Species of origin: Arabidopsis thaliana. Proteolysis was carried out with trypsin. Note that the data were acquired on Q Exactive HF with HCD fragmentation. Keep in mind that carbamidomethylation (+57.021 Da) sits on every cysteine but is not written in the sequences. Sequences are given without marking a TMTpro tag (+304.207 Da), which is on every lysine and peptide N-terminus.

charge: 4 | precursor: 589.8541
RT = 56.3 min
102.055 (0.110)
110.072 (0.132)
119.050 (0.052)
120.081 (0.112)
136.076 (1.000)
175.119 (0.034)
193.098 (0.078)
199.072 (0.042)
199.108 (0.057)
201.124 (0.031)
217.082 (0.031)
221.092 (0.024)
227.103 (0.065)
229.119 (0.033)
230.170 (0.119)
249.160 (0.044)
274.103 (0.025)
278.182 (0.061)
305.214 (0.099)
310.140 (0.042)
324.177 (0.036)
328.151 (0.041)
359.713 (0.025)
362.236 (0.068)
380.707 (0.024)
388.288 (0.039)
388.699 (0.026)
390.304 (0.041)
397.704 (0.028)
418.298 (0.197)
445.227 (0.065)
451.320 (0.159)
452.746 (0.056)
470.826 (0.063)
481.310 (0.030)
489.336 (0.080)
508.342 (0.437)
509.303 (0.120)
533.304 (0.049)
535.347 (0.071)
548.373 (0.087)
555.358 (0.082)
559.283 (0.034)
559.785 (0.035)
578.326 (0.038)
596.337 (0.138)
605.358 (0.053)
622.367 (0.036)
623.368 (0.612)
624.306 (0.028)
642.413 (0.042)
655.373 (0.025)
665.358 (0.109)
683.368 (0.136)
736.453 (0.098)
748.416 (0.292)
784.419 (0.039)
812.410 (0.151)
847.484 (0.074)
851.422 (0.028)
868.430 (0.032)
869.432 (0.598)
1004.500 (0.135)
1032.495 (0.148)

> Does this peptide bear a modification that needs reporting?
No, none.

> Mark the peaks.
y1 451.32
y3++ 470.83
y4++ 535.35
y6++ 642.41
b1 418.30
b2 489.34
b5 748.42
b6 847.48
a1 390.30
a3 548.37
int. PET-H2O 310.14
int. PET 328.15
immonium E 102.06
cleaved tag 305.21

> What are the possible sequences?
{"IASGDVPETIEGKK": "98%"}
Probably co-isolated: GFSSEGYIDGK (3+), giving y2 508.34, b2 509.30, b3 596.34, y3 623.37, b4 683.37, y4 736.45, b5 812.41, b6 869.43, b7 1032.50